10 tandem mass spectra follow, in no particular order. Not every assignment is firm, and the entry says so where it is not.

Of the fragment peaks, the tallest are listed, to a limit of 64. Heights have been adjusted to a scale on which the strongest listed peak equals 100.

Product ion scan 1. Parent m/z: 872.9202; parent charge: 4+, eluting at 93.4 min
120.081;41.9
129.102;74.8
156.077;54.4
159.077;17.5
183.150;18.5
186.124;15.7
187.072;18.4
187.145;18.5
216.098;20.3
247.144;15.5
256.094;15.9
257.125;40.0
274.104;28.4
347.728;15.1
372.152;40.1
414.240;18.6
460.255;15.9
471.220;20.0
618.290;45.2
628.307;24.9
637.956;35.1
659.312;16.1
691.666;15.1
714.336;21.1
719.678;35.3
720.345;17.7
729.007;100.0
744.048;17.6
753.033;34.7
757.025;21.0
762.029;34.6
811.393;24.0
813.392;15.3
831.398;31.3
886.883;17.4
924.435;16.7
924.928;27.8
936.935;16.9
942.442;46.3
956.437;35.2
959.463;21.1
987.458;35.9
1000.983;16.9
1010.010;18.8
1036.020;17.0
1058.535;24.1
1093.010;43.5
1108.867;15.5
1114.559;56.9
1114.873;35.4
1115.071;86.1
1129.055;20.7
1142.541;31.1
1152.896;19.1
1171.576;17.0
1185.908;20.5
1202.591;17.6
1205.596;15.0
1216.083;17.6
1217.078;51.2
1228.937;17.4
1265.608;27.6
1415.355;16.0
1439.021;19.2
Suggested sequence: DAKVQGNIGRYLNHSC[Carbamidomethyl]C[Carbamidomethyl]PNVFVQNVFVDTH (prob. 0.90)
Modifications: carbamidomethylation on C16 and carbamidomethylation on C17; Intensity explained: 43%
Peak labels:
120.081;41.9 = immonium F
129.102;74.8 = ?
156.077;54.4 = y1+
159.077;17.5 = a2+
183.150;18.5 = ?
186.124;15.7 = ?
187.072;18.4 = b2+
187.145;18.5 = ?
216.098;20.3 = ?
247.144;15.5 = int(VF)
256.094;15.9 = ?
257.125;40.0 = y2+
274.104;28.4 = ?
347.728;15.1 = ?
372.152;40.1 = y3+
414.240;18.6 = b4+
460.255;15.9 = int(NVFV)
471.220;20.0 = y4+
618.290;45.2 = y5+
628.307;24.9 = ?
637.956;35.1 = ?
659.312;16.1 = ?
691.666;15.1 = ?
714.336;21.1 = ?
719.678;35.3 = ?
720.345;17.7 = ?
729.007;100.0 = b19+++
744.048;17.6 = ?
753.033;34.7 = ?
757.025;21.0 = ?
762.029;34.6 = b20+++
811.393;24.0 = ?
813.392;15.3 = y7-H2O+
831.398;31.3 = y7+
886.883;17.4 = ?
924.435;16.7 = ?
924.928;27.8 = ?
936.935;16.9 = ?
942.442;46.3 = y8-NH3+
956.437;35.2 = ?
959.463;21.1 = y8+
987.458;35.9 = b17++
1000.983;16.9 = ?
1010.010;18.8 = ?
1036.020;17.0 = ?
1058.535;24.1 = y9+
1093.010;43.5 = b19++
1108.867;15.5 = ?
1114.559;56.9 = ?
1114.873;35.4 = ?
1115.071;86.1 = ?
1129.055;20.7 = ?
1142.541;31.1 = b20++
1152.896;19.1 = ?
1171.576;17.0 = ?
1185.908;20.5 = ?
1202.591;17.6 = ?
1205.596;15.0 = y10+
1216.083;17.6 = b21++
1217.078;51.2 = ?
1228.937;17.4 = ?
1265.608;27.6 = b22++
1415.355;16.0 = ?
1439.021;19.2 = ?

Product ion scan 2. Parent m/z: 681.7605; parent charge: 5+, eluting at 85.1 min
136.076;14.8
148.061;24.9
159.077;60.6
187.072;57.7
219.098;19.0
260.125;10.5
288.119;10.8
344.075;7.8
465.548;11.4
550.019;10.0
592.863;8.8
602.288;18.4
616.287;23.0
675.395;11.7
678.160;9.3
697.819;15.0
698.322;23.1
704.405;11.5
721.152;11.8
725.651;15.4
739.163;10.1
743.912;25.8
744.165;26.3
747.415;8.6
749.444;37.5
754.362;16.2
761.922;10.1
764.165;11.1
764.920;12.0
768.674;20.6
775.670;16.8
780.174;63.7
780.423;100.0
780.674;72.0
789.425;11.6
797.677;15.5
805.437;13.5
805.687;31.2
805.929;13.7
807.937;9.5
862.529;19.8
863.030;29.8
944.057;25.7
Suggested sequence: DATPFRQWYESHYLLPLGRKKGAKLTEAE (prob. 0.90)
Modifications: none; Intensity explained: 36%
Peak labels:
136.076;14.8 = immonium Y
148.061;24.9 = y1+
159.077;60.6 = a2+
187.072;57.7 = b2+
219.098;19.0 = y2+
260.125;10.5 = a3+
288.119;10.8 = b3+
344.075;7.8 = ?
465.548;11.4 = ?
550.019;10.0 = ?
592.863;8.8 = ?
602.288;18.4 = ?
616.287;23.0 = ?
675.395;11.7 = y18+++
678.160;9.3 = p-H2O^5
697.819;15.0 = ?
698.322;23.1 = ?
704.405;11.5 = y19+++
721.152;11.8 = ?
725.651;15.4 = ?
739.163;10.1 = ?
743.912;25.8 = ?
744.165;26.3 = ?
747.415;8.6 = y20+++
749.444;37.5 = y14++
754.362;16.2 = ?
761.922;10.1 = ?
764.165;11.1 = ?
764.920;12.0 = ?
768.674;20.6 = ?
775.670;16.8 = ?
780.174;63.7 = ?
780.423;100.0 = ?
780.674;72.0 = ?
789.425;11.6 = ?
797.677;15.5 = ?
805.437;13.5 = ?
805.687;31.2 = ?
805.929;13.7 = ?
807.937;9.5 = ?
862.529;19.8 = y16++
863.030;29.8 = y16++ isotope
944.057;25.7 = y17++

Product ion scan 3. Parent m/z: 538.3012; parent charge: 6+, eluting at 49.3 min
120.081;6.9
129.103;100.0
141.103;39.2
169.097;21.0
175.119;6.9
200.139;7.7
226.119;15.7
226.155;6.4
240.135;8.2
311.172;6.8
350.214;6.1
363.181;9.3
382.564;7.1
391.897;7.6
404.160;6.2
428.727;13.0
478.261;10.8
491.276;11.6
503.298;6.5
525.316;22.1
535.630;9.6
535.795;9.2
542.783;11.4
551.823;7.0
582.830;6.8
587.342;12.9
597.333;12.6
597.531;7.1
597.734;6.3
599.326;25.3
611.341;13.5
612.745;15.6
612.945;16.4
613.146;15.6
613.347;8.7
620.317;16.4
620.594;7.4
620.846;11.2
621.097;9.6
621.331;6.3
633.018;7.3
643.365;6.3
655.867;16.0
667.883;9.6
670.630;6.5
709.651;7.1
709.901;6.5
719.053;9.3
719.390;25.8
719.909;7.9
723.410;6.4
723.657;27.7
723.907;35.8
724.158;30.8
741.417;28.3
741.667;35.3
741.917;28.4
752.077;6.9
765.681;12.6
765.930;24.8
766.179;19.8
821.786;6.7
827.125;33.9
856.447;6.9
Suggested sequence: DKC[Carbamidomethyl]PKC[Carbamidomethyl]KGKKVLNETKILEVHVEKGMR (prob. 0.90)
Modifications: carbamidomethylation on C3 and carbamidomethylation on C6; Intensity explained: 19%
Peak labels:
120.081;6.9 = ?
129.103;100.0 = ?
141.103;39.2 = ?
169.097;21.0 = ?
175.119;6.9 = y1+
200.139;7.7 = ?
226.119;15.7 = b2-H2O+
226.155;6.4 = ?
240.135;8.2 = ?
311.172;6.8 = ?
350.214;6.1 = ?
363.181;9.3 = y3+
382.564;7.1 = ?
391.897;7.6 = ?
404.160;6.2 = b3+
428.727;13.0 = y7++
478.261;10.8 = y8++
491.276;11.6 = y4+
503.298;6.5 = ?
525.316;22.1 = ?
535.630;9.6 = ?
535.795;9.2 = ?
542.783;11.4 = y9++
551.823;7.0 = ?
582.830;6.8 = ?
587.342;12.9 = ?
597.333;12.6 = ?
597.531;7.1 = ?
597.734;6.3 = ?
599.326;25.3 = y10++
611.341;13.5 = ?
612.745;15.6 = ?
612.945;16.4 = ?
613.146;15.6 = ?
613.347;8.7 = ?
620.317;16.4 = y5+
620.594;7.4 = ?
620.846;11.2 = ?
621.097;9.6 = ?
621.331;6.3 = ?
633.018;7.3 = ?
643.365;6.3 = ?
655.867;16.0 = y11++
667.883;9.6 = ?
670.630;6.5 = ?
709.651;7.1 = ?
709.901;6.5 = ?
719.053;9.3 = ?
719.390;25.8 = y6+
719.909;7.9 = y12++
723.410;6.4 = ?
723.657;27.7 = ?
723.907;35.8 = ?
724.158;30.8 = ?
741.417;28.3 = ?
741.667;35.3 = ?
741.917;28.4 = ?
752.077;6.9 = ?
765.681;12.6 = ?
765.930;24.8 = ?
766.179;19.8 = ?
821.786;6.7 = ?
827.125;33.9 = ?
856.447;6.9 = y7+

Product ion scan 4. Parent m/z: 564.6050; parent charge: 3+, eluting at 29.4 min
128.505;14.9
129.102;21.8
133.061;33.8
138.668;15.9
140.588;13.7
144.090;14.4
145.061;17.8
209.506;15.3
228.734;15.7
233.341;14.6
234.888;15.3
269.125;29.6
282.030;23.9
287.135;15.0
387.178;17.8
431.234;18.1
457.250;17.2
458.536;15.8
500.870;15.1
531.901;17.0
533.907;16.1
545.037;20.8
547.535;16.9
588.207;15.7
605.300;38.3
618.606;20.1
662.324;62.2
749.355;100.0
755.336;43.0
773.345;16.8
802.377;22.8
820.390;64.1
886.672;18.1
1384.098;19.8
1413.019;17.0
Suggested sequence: DQGTQVGSVASGSSQQR (prob. 0.90)
Modifications: none; Intensity explained: 50%
Peak labels:
128.505;14.9 = ?
129.102;21.8 = ?
133.061;33.8 = ?
138.668;15.9 = ?
140.588;13.7 = ?
144.090;14.4 = ?
145.061;17.8 = int(GS)
209.506;15.3 = ?
228.734;15.7 = ?
233.341;14.6 = ?
234.888;15.3 = ?
269.125;29.6 = int(QGT-H2O)
282.030;23.9 = ?
287.135;15.0 = int(QGT)
387.178;17.8 = ?
431.234;18.1 = y3+
457.250;17.2 = ?
458.536;15.8 = ?
500.870;15.1 = ?
531.901;17.0 = ?
533.907;16.1 = ?
545.037;20.8 = ?
547.535;16.9 = ?
588.207;15.7 = ?
605.300;38.3 = y5+
618.606;20.1 = ?
662.324;62.2 = y6+
749.355;100.0 = y7+
755.336;43.0 = b8-H2O+
773.345;16.8 = b8+
802.377;22.8 = y8-H2O+
820.390;64.1 = y8+
886.672;18.1 = ?
1384.098;19.8 = ?
1413.019;17.0 = ?

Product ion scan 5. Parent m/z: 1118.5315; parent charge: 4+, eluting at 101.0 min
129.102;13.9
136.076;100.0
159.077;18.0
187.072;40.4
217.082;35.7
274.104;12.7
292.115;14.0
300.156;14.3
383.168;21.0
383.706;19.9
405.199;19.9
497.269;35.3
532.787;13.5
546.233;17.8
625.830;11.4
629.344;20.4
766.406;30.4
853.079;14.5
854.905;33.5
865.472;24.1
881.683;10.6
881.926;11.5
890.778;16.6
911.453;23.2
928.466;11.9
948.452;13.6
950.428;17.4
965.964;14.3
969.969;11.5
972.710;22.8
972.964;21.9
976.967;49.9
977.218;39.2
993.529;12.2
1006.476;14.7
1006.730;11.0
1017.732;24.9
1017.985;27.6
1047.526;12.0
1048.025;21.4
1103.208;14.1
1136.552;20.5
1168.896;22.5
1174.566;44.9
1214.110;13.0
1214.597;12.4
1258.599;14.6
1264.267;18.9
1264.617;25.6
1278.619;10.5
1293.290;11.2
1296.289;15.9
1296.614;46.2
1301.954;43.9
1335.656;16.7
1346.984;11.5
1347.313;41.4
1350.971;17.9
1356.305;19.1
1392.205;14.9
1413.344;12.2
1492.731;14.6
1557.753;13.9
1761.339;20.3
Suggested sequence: MREIVHVQAGQC[Carbamidomethyl]GNQIGSKFWEIISDEHGVDPNGNYIGES (prob. 0.90)
Modifications: carbamidomethylation on C12; Intensity explained: 53%
Peak labels:
129.102;13.9 = ?
136.076;100.0 = immonium Y
159.077;18.0 = int(GE-CO)
187.072;40.4 = int(GE)
217.082;35.7 = y2-H2O+
274.104;12.7 = y3-H2O+
292.115;14.0 = y3+
300.156;14.3 = int(IGE)
383.168;21.0 = int(PNGN)
383.706;19.9 = b6++
405.199;19.9 = y4+
497.269;35.3 = b8++
532.787;13.5 = b9++
546.233;17.8 = int(PNGNY)
625.830;11.4 = ?
629.344;20.4 = b5+
766.406;30.4 = b6+
853.079;14.5 = ?
854.905;33.5 = b15++
865.472;24.1 = b7+
881.683;10.6 = ?
881.926;11.5 = ?
890.778;16.6 = ?
911.453;23.2 = b16++
928.466;11.9 = ?
948.452;13.6 = ?
950.428;17.4 = y9+
965.964;14.3 = ?
969.969;11.5 = ?
972.710;22.8 = ?
972.964;21.9 = ?
976.967;49.9 = ?
977.218;39.2 = ?
993.529;12.2 = b8+
1006.476;14.7 = ?
1006.730;11.0 = ?
1017.732;24.9 = ?
1017.985;27.6 = ?
1047.526;12.0 = b19++
1048.025;21.4 = b19++ isotope
1103.208;14.1 = b29+++
1136.552;20.5 = ?
1168.896;22.5 = ?
1174.566;44.9 = b31+++
1214.110;13.0 = b21++
1214.597;12.4 = ?
1258.599;14.6 = ?
1264.267;18.9 = ?
1264.617;25.6 = ?
1278.619;10.5 = b22++
1293.290;11.2 = ?
1296.289;15.9 = ?
1296.614;46.2 = ?
1301.954;43.9 = b35+++
1335.656;16.7 = ?
1346.984;11.5 = ?
1347.313;41.4 = ?
1350.971;17.9 = ?
1356.305;19.1 = b36+++
1392.205;14.9 = ?
1413.344;12.2 = ?
1492.731;14.6 = b26++
1557.753;13.9 = ?
1761.339;20.3 = b31++

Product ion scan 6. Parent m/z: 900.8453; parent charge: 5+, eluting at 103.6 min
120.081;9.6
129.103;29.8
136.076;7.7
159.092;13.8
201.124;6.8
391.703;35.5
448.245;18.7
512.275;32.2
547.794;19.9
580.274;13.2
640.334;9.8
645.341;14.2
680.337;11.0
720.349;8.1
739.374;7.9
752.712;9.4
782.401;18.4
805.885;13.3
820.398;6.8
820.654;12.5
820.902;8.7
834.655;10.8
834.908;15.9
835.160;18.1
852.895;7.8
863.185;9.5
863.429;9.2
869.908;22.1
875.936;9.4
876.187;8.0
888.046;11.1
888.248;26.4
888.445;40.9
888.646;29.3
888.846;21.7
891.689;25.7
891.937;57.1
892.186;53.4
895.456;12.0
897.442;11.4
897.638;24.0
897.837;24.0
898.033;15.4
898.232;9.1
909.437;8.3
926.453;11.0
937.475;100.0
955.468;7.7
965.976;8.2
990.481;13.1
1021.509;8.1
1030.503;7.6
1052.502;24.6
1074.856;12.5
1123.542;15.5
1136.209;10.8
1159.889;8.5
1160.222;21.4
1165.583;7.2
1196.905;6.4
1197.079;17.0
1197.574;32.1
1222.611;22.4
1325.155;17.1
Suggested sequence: M[Oxidation]REIVHLQAGQC[Carbamidomethyl]GNQIGAKFWEIISEEHGIDPTGVYRGTS (prob. 0.99)
Modifications: oxidation on M1 and carbamidomethylation on C12; Intensity explained: 68%
Peak labels:
120.081;9.6 = immonium F
129.103;29.8 = ?
136.076;7.7 = immonium Y
159.092;13.8 = immonium W
201.124;6.8 = int(IS)
391.703;35.5 = b6++
448.245;18.7 = b7++
512.275;32.2 = b8++
547.794;19.9 = b9++
580.274;13.2 = b15+++
640.334;9.8 = b11++
645.341;14.2 = b5+
680.337;11.0 = y13++
720.349;8.1 = b12++
739.374;7.9 = y7+
752.712;9.4 = ?
782.401;18.4 = b6+
805.885;13.3 = b14++
820.398;6.8 = ?
820.654;12.5 = ?
820.902;8.7 = ?
834.655;10.8 = ?
834.908;15.9 = ?
835.160;18.1 = ?
852.895;7.8 = y16++
863.185;9.5 = ?
863.429;9.2 = ?
869.908;22.1 = b15++
875.936;9.4 = ?
876.187;8.0 = ?
888.046;11.1 = p-CH4SO^5
888.248;26.4 = p-CH4SO^5 isotope
888.445;40.9 = p-CH4SO^5 2nd isotope
888.646;29.3 = p-CH4SO^5 3rd isotope
888.846;21.7 = ?
891.689;25.7 = ?
891.937;57.1 = ?
892.186;53.4 = ?
895.456;12.0 = ?
897.442;11.4 = p-NH3^5
897.638;24.0 = p-NH3^5 isotope
897.837;24.0 = p-NH3^5 2nd isotope
898.033;15.4 = p-NH3^5 3rd isotope
898.232;9.1 = ?
909.437;8.3 = y17++
926.453;11.0 = b16++
937.475;100.0 = y9+
955.468;7.7 = ?
965.976;8.2 = y18++
990.481;13.1 = b18++
1021.509;8.1 = ?
1030.503;7.6 = y19++
1052.502;24.6 = y10+
1074.856;12.5 = ?
1123.542;15.5 = y20++
1136.209;10.8 = y31+++
1159.889;8.5 = y32+++
1160.222;21.4 = y32+++ isotope
1165.583;7.2 = y11+
1196.905;6.4 = ?
1197.079;17.0 = y21++
1197.574;32.1 = y21++ isotope
1222.611;22.4 = y12+
1325.155;17.1 = y24++

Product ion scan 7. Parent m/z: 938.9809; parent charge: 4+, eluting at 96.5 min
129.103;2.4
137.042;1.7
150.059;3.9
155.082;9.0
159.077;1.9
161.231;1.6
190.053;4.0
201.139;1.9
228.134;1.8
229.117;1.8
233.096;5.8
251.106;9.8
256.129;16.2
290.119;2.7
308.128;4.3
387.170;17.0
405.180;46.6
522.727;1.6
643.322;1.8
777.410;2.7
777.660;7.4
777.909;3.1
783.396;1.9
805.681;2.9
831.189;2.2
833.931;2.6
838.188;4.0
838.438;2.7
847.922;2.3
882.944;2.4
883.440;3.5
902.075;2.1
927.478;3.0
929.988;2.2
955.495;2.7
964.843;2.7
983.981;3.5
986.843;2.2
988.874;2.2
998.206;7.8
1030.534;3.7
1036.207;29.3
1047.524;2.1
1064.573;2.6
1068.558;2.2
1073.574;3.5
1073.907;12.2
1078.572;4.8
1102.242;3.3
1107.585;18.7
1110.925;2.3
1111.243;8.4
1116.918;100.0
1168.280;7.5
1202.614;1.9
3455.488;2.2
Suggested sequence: DLQRERINVYYNEASGGKYVPRAVLVDLEPGTM (prob. 0.90)
Modifications: none; Intensity explained: 74%
Peak labels:
129.103;2.4 = ?
137.042;1.7 = ?
150.059;3.9 = y1+
155.082;9.0 = int(PG)
159.077;1.9 = int(AS)
161.231;1.6 = ?
190.053;4.0 = ?
201.139;1.9 = ?
228.134;1.8 = int(IN)
229.117;1.8 = b2+
233.096;5.8 = y2-H2O+
251.106;9.8 = y2+
256.129;16.2 = int(PGT)
290.119;2.7 = y3-H2O+
308.128;4.3 = y3+
387.170;17.0 = y4-H2O+
405.180;46.6 = y4+
522.727;1.6 = ?
643.322;1.8 = ?
777.410;2.7 = ?
777.660;7.4 = ?
777.909;3.1 = ?
783.396;1.9 = ?
805.681;2.9 = ?
831.189;2.2 = ?
833.931;2.6 = ?
838.188;4.0 = ?
838.438;2.7 = ?
847.922;2.3 = ?
882.944;2.4 = b14++
883.440;3.5 = b14++ isotope
902.075;2.1 = ?
927.478;3.0 = ?
929.988;2.2 = ?
955.495;2.7 = ?
964.843;2.7 = b25+++
983.981;3.5 = ?
986.843;2.2 = ?
988.874;2.2 = ?
998.206;7.8 = ?
1030.534;3.7 = ?
1036.207;29.3 = b27+++
1047.524;2.1 = b18++
1064.573;2.6 = ?
1068.558;2.2 = ?
1073.574;3.5 = ?
1073.907;12.2 = b28+++
1078.572;4.8 = ?
1102.242;3.3 = ?
1107.585;18.7 = b9-NH3+
1110.925;2.3 = ?
1111.243;8.4 = ?
1116.918;100.0 = b29+++
1168.280;7.5 = b31+++
1202.614;1.9 = ?
3455.488;2.2 = ?

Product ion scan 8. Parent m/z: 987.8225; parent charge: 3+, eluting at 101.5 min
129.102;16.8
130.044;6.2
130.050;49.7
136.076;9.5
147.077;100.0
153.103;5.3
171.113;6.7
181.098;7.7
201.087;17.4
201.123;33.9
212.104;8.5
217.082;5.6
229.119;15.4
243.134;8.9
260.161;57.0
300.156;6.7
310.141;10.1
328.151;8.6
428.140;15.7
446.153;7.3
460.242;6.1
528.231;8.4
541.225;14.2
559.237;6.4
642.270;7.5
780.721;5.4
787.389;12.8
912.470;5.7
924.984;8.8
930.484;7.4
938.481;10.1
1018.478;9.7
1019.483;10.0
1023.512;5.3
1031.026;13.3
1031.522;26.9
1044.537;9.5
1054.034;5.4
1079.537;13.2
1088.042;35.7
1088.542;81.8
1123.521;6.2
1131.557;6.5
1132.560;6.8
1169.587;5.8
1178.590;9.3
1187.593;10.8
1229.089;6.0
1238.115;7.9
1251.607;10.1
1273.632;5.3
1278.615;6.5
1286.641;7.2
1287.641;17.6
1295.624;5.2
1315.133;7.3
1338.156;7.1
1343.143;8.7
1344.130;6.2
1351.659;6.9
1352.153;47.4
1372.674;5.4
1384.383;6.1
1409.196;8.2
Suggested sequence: DGDGTITTKELGTVMRSLGQNPTEAELQ (prob. 0.90)
Modifications: none; Intensity explained: 71%
Peak labels:
129.102;16.8 = ?
130.044;6.2 = ?
130.050;49.7 = y1-NH3+
136.076;9.5 = ?
147.077;100.0 = y1+
153.103;5.3 = ?
171.113;6.7 = int(LG)
181.098;7.7 = ?
201.087;17.4 = int(EA)
201.123;33.9 = int(TV)
212.104;8.5 = int(NP)
217.082;5.6 = ?
229.119;15.4 = ?
243.134;8.9 = y2-NH3+
260.161;57.0 = y2+
300.156;6.7 = int(ELG)
310.141;10.1 = int(PTE-H2O)
328.151;8.6 = int(PTE)
428.140;15.7 = b5-H2O+
446.153;7.3 = b5+
460.242;6.1 = y4+
528.231;8.4 = int(PTEAE)
541.225;14.2 = b6-H2O+
559.237;6.4 = b6+
642.270;7.5 = b7-H2O+
780.721;5.4 = ?
787.389;12.8 = y7+
912.470;5.7 = ?
924.984;8.8 = ?
930.484;7.4 = ?
938.481;10.1 = b18++
1018.478;9.7 = b10+
1019.483;10.0 = b10+ isotope
1023.512;5.3 = ?
1031.026;13.3 = b20++
1031.522;26.9 = b20++ isotope
1044.537;9.5 = ?
1054.034;5.4 = ?
1079.537;13.2 = b21-NH3++
1088.042;35.7 = b21++
1088.542;81.8 = b21++ isotope
1123.521;6.2 = ?
1131.557;6.5 = b11+
1132.560;6.8 = b11+ isotope
1169.587;5.8 = ?
1178.590;9.3 = b23-NH3++
1187.593;10.8 = ?
1229.089;6.0 = ?
1238.115;7.9 = ?
1251.607;10.1 = b24++
1273.632;5.3 = ?
1278.615;6.5 = b25-NH3++
1286.641;7.2 = y12+
1287.641;17.6 = ?
1295.624;5.2 = ?
1315.133;7.3 = ?
1338.156;7.1 = ?
1343.143;8.7 = b26-NH3++
1344.130;6.2 = ?
1351.659;6.9 = b26++
1352.153;47.4 = ?
1372.674;5.4 = ?
1384.383;6.1 = ?
1409.196;8.2 = ?

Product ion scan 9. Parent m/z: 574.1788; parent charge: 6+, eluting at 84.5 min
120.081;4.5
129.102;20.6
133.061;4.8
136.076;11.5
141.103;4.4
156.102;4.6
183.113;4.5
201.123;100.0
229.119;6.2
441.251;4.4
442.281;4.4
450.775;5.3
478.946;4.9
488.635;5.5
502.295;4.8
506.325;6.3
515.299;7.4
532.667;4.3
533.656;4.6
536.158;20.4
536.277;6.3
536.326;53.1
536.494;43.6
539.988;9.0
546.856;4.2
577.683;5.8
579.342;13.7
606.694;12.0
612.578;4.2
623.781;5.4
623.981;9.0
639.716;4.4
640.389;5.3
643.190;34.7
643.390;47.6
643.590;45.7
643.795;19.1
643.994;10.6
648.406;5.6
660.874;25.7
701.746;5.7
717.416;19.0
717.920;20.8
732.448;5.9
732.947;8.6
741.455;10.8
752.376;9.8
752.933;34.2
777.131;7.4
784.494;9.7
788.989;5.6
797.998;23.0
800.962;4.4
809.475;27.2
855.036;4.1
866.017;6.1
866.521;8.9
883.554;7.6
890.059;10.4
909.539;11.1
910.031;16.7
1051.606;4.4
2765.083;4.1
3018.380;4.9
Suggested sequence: DIPGVRFKVVKVANVSLLALYKEKKERPRS (prob. 0.90)
Modifications: none; Intensity explained: 53%
Peak labels:
120.081;4.5 = immonium F
129.102;20.6 = ?
133.061;4.8 = ?
136.076;11.5 = immonium Y
141.103;4.4 = ?
156.102;4.6 = ?
183.113;4.5 = ?
201.123;100.0 = a2+
229.119;6.2 = b2+
441.251;4.4 = ?
442.281;4.4 = ?
450.775;5.3 = y7++
478.946;4.9 = ?
488.635;5.5 = ?
502.295;4.8 = y12+++
506.325;6.3 = ?
515.299;7.4 = ?
532.667;4.3 = ?
533.656;4.6 = ?
536.158;20.4 = y28^6
536.277;6.3 = ?
536.326;53.1 = y28^6 isotope
536.494;43.6 = y28^6 2nd isotope
539.988;9.0 = y13+++
546.856;4.2 = ?
577.683;5.8 = y14+++
579.342;13.7 = y9++
606.694;12.0 = y15+++
612.578;4.2 = ?
623.781;5.4 = ?
623.981;9.0 = ?
639.716;4.4 = y16+++
640.389;5.3 = ?
643.190;34.7 = ?
643.390;47.6 = ?
643.590;45.7 = ?
643.795;19.1 = ?
643.994;10.6 = ?
648.406;5.6 = ?
660.874;25.7 = y10++
701.746;5.7 = ?
717.416;19.0 = y11++
717.920;20.8 = y11++ isotope
732.448;5.9 = ?
732.947;8.6 = ?
741.455;10.8 = ?
752.376;9.8 = ?
752.933;34.2 = y12++
777.131;7.4 = y20+++
784.494;9.7 = ?
788.989;5.6 = ?
797.998;23.0 = ?
800.962;4.4 = y13-NH3++
809.475;27.2 = y13++
855.036;4.1 = ?
866.017;6.1 = y14++
866.521;8.9 = y14++ isotope
883.554;7.6 = ?
890.059;10.4 = ?
909.539;11.1 = y15++
910.031;16.7 = ?
1051.606;4.4 = y18++
2765.083;4.1 = ?
3018.380;4.9 = ?

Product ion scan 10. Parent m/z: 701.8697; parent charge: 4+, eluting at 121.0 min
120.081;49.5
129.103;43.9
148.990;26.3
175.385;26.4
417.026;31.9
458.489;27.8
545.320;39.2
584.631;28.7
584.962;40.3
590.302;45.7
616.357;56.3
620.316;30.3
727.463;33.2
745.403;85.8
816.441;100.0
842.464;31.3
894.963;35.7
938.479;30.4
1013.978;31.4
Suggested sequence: DLAKVQRAVC[Carbamidomethyl]M[Oxidation]LSNTTAIAEAWARL (prob. 0.60)
Peak labels:
120.081;49.5 = ?
129.103;43.9 = ?
148.990;26.3 = ?
175.385;26.4 = ?
417.026;31.9 = ?
458.489;27.8 = ?
545.320;39.2 = y4+
584.631;28.7 = ?
584.962;40.3 = ?
590.302;45.7 = ?
616.357;56.3 = y5+
620.316;30.3 = ?
727.463;33.2 = ?
745.403;85.8 = y6+
816.441;100.0 = y7+
842.464;31.3 = ?
894.963;35.7 = ?
938.479;30.4 = b17++
1013.978;31.4 = ?

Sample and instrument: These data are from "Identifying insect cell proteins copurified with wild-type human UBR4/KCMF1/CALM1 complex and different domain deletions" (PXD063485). Sample from Trichoplusia ni. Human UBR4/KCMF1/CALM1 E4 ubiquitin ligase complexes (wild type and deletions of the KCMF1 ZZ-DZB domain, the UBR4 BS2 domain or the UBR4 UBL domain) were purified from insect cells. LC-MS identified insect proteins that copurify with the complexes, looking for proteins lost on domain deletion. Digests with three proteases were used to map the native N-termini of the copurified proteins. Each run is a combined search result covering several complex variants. Recorded for this sample: strain: High Five cells; material: purified recombinant human UBR4/KCMF1/CALM1 complex with copurified insect proteins; extract: HisTrap affinity and size-exclusion purification. Proteolysis: Asp-N. The measurements used Orbitrap Exploris 480 as the mass spectrometer and HCD for fragmentation.